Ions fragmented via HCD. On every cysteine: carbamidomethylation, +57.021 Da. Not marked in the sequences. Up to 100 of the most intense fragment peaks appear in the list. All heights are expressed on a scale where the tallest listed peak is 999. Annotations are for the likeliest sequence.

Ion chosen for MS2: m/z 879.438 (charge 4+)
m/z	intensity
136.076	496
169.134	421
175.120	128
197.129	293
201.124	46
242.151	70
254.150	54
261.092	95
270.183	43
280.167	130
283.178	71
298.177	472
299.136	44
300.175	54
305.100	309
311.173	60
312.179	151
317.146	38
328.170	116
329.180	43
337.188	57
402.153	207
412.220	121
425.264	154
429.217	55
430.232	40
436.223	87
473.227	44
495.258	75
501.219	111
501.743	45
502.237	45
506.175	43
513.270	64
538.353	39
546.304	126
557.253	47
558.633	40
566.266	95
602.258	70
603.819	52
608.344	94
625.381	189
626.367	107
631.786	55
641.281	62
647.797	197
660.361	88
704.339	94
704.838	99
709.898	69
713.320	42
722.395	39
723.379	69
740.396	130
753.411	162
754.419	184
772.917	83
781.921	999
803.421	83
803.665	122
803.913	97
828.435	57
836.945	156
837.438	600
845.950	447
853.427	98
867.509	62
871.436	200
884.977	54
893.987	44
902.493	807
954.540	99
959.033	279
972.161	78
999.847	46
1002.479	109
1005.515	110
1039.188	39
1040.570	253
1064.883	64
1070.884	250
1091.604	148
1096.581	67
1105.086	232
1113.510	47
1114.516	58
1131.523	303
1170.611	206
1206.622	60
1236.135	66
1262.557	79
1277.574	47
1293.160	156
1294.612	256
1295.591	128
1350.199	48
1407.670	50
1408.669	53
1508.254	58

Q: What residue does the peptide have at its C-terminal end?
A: Arginine, i.e. R.

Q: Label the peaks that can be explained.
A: y1 175.120 | y2 312.179 | y3 425.264 | y4 538.353 | y5 625.381 | y6 754.419 | y7 867.509 | y8 954.540 | y9 1091.604 | y9 2+ 546.304 | y10 1206.622 | y10 2+ 603.819 | y11 2+ 660.361 | y12 2+ 709.898 | y13 2+ 753.411 | y14 2+ 781.921 | y15 2+ 845.950 | y16 2+ 902.493 | y17 2+ 959.033 | y18 2+ 1040.570 | y19 2+ 1105.086 | y20 2+ 1170.611 | y21 2+ 1236.135 | y22 2+ 1293.160 | y27 3+ 1005.515 | y29 3+ 1070.884 | y29 4+ 803.421 | b2 305.100 | b3 402.153 | b4 501.219 | y14-H2O 2+ 772.917 | y15-H2O 2+ 836.945 | y15-NH3 2+ 837.438 | y16-NH3 2+ 893.987 | y19-NH3 2+ 1096.581 | b6-H2O 641.281 | a4 473.227 | internal-PV-CO 169.134 | internal-PV 197.129 | internal-VT 201.124 | internal-LQ 242.151 | internal-ME 261.092 | internal-PVT-H2O 280.167 | internal-PVT 298.177 | internal-TGGT 317.146 | internal-MPV 328.170 | internal-PVTGG 412.220 | internal-MPVT 429.217 | internal-NMME 506.175 | internal-PVTGGT 513.270 | imm Y 136.076 | y29 4+ M+1 803.665 | y29 4+ M+2 803.913

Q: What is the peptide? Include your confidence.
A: [Acetyl]-MMPVTGGTINMMEYLLQGSVLDHSLESLIHR
Match probability: 99%